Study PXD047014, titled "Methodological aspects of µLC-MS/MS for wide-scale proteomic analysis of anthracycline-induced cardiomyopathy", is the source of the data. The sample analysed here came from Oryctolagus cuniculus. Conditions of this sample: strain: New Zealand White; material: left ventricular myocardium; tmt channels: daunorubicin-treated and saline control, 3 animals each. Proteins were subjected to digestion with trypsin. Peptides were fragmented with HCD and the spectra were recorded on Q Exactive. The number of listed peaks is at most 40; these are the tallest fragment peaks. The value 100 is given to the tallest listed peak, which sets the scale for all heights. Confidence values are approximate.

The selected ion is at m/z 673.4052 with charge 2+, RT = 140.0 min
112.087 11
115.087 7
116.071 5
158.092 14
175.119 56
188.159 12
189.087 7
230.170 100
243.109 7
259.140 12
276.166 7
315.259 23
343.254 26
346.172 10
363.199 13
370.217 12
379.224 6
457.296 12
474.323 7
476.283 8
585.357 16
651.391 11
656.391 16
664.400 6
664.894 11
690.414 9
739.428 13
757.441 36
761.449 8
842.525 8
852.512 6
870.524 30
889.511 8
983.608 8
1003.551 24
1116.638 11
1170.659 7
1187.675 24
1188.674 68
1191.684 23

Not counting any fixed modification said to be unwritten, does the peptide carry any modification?
Modified: yes (a TMT 6/10/11-plex tag on the N-terminus).

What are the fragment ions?
112.087: Imm-R-NH3; 158.092: y1-NH3; 175.119: y1; 189.087: int ST; 230.170: whole tag; 243.109: int NQ; 259.140: y2-NH3; 276.166: y2; 315.259: a1; 343.254: b1; 346.172: y3-NH3; 363.199: y3; 457.296: b2; 476.283: y4; 585.357: b3; 656.391: b4; 664.400: p-H2O^2+; 664.894: p-NH3^2+; 690.414: y6; 739.428: b5-H2O; 757.441: b5; 761.449: y7; 842.525: a6; 852.512: b6-H2O; 870.524: b6; 889.511: y8; 983.608: b7; 1003.551: y9

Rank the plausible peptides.
(+229.16)-LNQATLISTR (0.99)